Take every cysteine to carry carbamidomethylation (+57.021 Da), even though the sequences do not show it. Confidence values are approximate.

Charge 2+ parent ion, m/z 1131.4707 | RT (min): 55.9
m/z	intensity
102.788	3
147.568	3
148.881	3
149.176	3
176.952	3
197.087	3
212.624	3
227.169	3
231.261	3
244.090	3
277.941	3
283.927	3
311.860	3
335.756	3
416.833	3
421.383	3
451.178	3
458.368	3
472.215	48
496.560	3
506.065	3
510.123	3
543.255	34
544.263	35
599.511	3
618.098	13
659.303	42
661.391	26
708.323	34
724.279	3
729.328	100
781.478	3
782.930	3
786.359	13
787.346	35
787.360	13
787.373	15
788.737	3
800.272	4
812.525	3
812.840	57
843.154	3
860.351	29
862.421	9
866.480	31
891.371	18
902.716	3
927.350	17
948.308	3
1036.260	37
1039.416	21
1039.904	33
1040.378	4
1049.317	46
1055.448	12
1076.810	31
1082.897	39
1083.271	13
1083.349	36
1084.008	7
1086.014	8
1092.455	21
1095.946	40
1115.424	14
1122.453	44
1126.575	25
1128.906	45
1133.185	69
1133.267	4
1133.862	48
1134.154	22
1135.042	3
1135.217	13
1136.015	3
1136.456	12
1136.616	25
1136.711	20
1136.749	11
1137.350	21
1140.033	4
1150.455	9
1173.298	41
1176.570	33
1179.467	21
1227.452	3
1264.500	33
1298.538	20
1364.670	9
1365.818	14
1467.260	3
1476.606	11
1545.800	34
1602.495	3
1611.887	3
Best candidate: ALGWDWGPDGGDSGEGSAGEGER, strong, 90%
Mods: none; Calculated mass: 2260.9257 Da; Precursor mass error: +0.5 ppm; Intensity explained: 26%; Backbone bonds with an ion: 9 of 22; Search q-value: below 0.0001; Observed mass: 2260.927 Da
Annotation: 891.371 is y9; 1150.455 is y12; 1264.500 is y14; 1476.606 is y16; 860.351 is y18++; 1039.416 is y21++; 1095.946 is y22++; 543.255 is b5; 729.328 is b6; 786.359 is b7; 1055.448 is b10; 472.215 is y4-H2O; 1122.453 is precursor-H2O++; 787.360 is b7 iso1

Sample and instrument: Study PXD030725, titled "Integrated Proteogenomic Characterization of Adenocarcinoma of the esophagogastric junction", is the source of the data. The sample was obtained from Homo sapiens. Conditions of this sample: material: esophagogastric junction tissue. Peptides were produced with trypsin as the protease. Analysis was carried out on autoflex.